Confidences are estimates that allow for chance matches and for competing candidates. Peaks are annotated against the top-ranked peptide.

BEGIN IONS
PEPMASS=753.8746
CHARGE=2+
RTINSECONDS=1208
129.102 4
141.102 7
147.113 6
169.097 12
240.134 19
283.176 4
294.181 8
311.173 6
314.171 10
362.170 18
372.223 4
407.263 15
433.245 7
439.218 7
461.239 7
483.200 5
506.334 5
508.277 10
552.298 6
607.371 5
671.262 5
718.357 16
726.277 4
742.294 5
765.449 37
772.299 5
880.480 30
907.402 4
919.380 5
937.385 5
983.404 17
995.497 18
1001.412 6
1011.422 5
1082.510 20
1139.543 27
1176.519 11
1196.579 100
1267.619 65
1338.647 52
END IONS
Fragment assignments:
| m/z | ion |
|---|---|
| 147.113 | y1 |
| 407.263 | y3 |
| 506.334 | y4 |
| 607.371 | y5 |
| 765.449 | y7 |
| 880.480 | y8 |
| 995.497 | y9 |
| 1139.543 | y11 |
| 1196.579 | y12 |
| 1267.619 | y13 |
| 1338.647 | y14 |
| 718.357 | y15^2 |
| 169.097 | b2 |
| 240.134 | b3 |
| 311.173 | b4 |
| 742.294 | b9 |
| 1001.412 | b12 |
| 129.102 | y1-H2O |
| 983.404 | b12-H2O |
| 141.102 | a2 |
| 283.176 | a4 |
Possible identities:
#1 APAAGGSDDGTTVFIK, probability 99%
Elemental formula: C65H103N17O24
Theoretical neutral mass: 1505.7362 Da
Error: -1.0 ppm
Intensity explained: 76%
Cleavages seen: 12 of 15
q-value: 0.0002
Protein match: RRM domain-containing protein (PPAR00522_LOCUS21286, A0A7S0VK70)
Precursor neutral mass: 1505.735 Da
Residues whose order the peaks leave open: G6-S7, G10-T11, F14-I15

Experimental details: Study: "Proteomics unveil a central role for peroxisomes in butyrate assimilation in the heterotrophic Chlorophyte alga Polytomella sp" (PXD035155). Origin (species): Polytomella sp. SAG 198.80. Conditions of this sample: strain: SAG 198.80; material: cells; medium: HBP medium with butyrate (1 gC/L); time: exponential growth phase. Proteins were digested with trypsin. The data come from Q Exactive HF.